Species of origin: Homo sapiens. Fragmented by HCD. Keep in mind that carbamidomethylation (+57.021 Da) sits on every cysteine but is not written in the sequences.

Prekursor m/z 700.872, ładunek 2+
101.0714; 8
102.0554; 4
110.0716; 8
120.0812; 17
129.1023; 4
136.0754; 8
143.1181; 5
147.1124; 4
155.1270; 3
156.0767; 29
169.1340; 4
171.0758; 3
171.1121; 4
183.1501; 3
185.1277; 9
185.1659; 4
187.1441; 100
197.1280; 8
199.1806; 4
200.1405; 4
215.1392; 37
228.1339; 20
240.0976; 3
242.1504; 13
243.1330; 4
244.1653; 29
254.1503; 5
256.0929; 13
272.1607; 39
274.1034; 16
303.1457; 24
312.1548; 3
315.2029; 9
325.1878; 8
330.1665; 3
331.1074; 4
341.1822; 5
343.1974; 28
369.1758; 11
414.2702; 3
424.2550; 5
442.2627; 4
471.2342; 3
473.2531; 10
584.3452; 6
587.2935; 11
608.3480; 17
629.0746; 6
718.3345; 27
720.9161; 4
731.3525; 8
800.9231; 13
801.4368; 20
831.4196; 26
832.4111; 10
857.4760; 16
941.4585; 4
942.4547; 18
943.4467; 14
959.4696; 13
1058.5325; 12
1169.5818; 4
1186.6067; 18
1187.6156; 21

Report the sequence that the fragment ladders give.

The precursor sits at m/z 700.872 with charge 2+, so the neutral mass is 1399.729 Da.

y ladder, read from the C-terminal end, beginning with water plus a proton (19.018):
y1 156.0767: +137.0589 = H
y2 303.1457: +147.0690 = F
y4 473.2531: +170.1074 = a gap that could be A + V, or G + L/I
y5 587.2935: +114.0404 = N
y6 718.3345: +131.0410 = M
y7 831.4196: +113.0851 = L/I
y8 959.4696: +128.0500 = Q
y 1186.6067: +227.1371 = a gap that could be A + R, or L/I + N, or Q + V
Final y -> MH+: 214.13 = a gap that could be L/I + T

b-ion series, N-terminus onward, starting at 1.007 (a proton):
b2 215.1392: +214.1319 = a gap that could be L/I + T
b3 272.1607: +57.0215 = G
b4 343.1974: +71.0367 = A
b5 442.2627: +99.0653 = V

These steps get as far as [gap 214.1319]GAVQLMN[gap 170.1074]FH, leaving the gaps open. Mass does not tell L from I, so L stands for either.

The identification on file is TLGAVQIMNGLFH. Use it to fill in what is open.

- TL: calculated 214.132, observed 214.1319
- GL: calculated 170.106, observed 170.1074
Total: 1399.728 Da calculated, 1399.729 Da from the precursor.

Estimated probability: 99%
Assignments:
m/z 156.0767: y1
m/z 303.1457: y2
m/z 473.2531: y4
m/z 587.2935: y5
m/z 718.3345: y6
m/z 831.4196: y7
m/z 959.4696: y8
m/z 1186.6067: y11
m/z 215.1392: b2
m/z 272.1607: b3
m/z 343.1974: b4
m/z 442.2627: b5
m/z 942.4547: y8-17
m/z 1169.5818: y11-17
m/z 197.1280: b2-18
m/z 254.1503: b3-18
m/z 325.1878: b4-18
m/z 424.2550: b5-18
m/z 187.1441: a2
m/z 244.1653: a3
m/z 315.2029: a4
m/z 414.2702: a5
m/z 143.1181: int. LG-28
m/z 171.1121: int. LG
m/z 200.1405: int. VQ-28
m/z 228.1339: int. VQ
m/z 242.1504: int. QI
m/z 101.0714: immonium Q
m/z 110.0716: immonium H
m/z 120.0812: immonium F
m/z 1187.6156: y11 iso1